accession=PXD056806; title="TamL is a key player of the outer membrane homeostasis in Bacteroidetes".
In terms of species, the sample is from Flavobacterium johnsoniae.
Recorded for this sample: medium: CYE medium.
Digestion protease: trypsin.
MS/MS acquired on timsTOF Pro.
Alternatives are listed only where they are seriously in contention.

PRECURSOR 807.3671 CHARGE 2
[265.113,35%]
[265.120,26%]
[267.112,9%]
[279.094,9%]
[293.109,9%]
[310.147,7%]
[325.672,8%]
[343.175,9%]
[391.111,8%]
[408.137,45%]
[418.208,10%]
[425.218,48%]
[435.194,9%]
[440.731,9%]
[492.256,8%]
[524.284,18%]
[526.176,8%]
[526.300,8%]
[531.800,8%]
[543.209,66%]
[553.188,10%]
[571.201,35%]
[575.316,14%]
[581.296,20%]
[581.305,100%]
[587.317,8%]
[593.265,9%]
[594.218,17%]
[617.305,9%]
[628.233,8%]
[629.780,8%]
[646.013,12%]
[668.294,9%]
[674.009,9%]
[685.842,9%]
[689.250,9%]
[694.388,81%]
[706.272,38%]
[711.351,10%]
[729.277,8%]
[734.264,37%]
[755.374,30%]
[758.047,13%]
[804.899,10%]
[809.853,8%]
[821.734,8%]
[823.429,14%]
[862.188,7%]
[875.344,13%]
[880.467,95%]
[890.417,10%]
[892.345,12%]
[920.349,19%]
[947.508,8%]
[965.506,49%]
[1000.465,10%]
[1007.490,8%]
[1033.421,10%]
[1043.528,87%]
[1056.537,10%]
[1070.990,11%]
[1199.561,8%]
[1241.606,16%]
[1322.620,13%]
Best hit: YEDYYWIGVSYR
Certainty: 0.99
Modifications: none | Elemental formula: C78H100N16O22 | Bond coverage: 8 of 11 | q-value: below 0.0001 | Neutral mass: 1612.720 Da | Order taken from the database: Y1-E2, S10-R12
Labelled peaks: 265.120 a2 | 293.109 b2 | 408.137 b3 | 425.218 y3 | 440.731 y7^2 | 524.284 y4 | 543.209 a4 | 553.188 b4-H2O | 571.201 b4 | 581.305 y5 | 694.388 y6 | 706.272 a5 | 734.264 b5 | 880.467 y7 | 892.345 a6 | 920.349 b6 | 1033.421 b7 | 1043.528 y8